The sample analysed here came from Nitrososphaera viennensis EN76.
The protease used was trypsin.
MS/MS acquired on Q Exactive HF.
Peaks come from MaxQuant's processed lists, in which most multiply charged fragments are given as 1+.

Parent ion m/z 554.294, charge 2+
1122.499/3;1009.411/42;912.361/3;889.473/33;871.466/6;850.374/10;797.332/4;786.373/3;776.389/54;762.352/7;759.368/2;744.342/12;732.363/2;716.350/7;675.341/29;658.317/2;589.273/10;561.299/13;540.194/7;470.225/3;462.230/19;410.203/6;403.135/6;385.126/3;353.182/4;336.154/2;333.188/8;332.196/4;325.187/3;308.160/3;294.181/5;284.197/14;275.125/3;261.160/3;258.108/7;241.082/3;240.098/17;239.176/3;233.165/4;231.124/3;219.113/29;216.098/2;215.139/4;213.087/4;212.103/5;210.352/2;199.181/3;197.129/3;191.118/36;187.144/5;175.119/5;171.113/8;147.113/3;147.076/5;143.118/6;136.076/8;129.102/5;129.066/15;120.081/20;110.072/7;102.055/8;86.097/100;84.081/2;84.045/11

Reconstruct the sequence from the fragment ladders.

Since the precursor at m/z 554.294 has charge 2+, its neutral mass is 1106.573 Da.

Reading the y ions from the C-terminus, with water plus a proton (19.018) as the start:
y1 175.119: +156.101 = R
y3 333.188: +158.069 = a gap that could be A + S, or G + T
y4 462.230: +129.042 = E
y5 561.299: +99.069 = V
y6 675.341: +114.042 = N
y7 776.389: +101.048 = T
y8 889.473: +113.084 = L/I
Intact peptide (MH+) less the final y ion: 218.11 = a gap that could be A + F

b series, read from the N-terminus, beginning at a proton (1.007):
b2 219.113: +218.106 = a gap that could be A + F
b3 332.196: +113.083 = L/I

Result: <218.106>LTNVE<158.069>R, incomplete where a mass is shown. Each L may be isoleucine.

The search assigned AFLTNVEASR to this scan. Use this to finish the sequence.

Gap 218.106 -> AF (218.106)
Gap 158.069 -> AS (158.069)
Calculated mass 1106.572 Da; observed 1106.573 Da.

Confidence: 99%
Peak assignments: 84.045: imm. E-18, 86.097: imm. L/I, 102.055: imm. E, 120.081: imm. F, 175.119: y1, 187.144: internal LT-28, 191.118: a2, 197.129: internal LT-18, 215.139: internal LT, 216.098: internal TN, 219.113: b2, 233.165: internal FL-28, 261.160: internal FL, 332.196: b3, 333.188: y3, 462.230: y4, 561.299: y5, 658.317: y6-17, 675.341: y6, 759.368: y7-17, 776.389: y7, 871.466: y8-18, 889.473: y8